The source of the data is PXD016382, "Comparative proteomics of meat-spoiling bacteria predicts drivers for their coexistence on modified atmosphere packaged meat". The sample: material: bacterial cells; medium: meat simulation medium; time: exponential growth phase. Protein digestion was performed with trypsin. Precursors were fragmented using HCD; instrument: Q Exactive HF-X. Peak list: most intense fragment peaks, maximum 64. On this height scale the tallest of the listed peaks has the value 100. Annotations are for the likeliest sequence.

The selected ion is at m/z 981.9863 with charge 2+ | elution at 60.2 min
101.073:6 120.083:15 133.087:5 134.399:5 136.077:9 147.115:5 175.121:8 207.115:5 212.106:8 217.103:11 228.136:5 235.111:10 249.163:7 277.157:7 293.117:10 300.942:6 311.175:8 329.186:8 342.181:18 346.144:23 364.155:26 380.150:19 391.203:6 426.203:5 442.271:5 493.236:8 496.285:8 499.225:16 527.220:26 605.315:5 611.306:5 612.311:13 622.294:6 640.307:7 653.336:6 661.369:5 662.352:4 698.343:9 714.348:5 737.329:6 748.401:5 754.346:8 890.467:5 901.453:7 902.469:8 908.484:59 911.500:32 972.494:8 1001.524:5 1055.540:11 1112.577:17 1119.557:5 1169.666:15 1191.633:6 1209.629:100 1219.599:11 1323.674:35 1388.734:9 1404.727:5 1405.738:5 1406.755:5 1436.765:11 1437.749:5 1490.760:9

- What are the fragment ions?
  147.115 y1, 496.285 y4, 611.306 y5, 698.343 y6, 908.484 y8, 1112.577 y10, 1209.629 y11, 605.315 y11++, 1323.674 y12, 1436.765 y13, 235.111 b2, 364.155 b3, 527.220 b4, 640.307 b5, 754.346 b6, 890.467 y8-H2O, 653.336 y12-H2O++, 217.103 b2-H2O, 346.144 b3-H2O, 622.294 b5-H2O, 737.329 b6-NH3, 207.115 a2, 499.225 a4, 612.311 a5, 212.106 internal-NP, 228.136 internal-IN, 249.163 internal-YI-CO, 277.157 internal-YI, 293.117 internal-EY, 380.150 internal-SEY, 391.203 internal-YIN, 493.236 internal-SEYI, 120.083 F immonium, 136.077 Y immonium

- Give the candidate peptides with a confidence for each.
  FSEYINPGFPLSDFTTK (prob. 90%)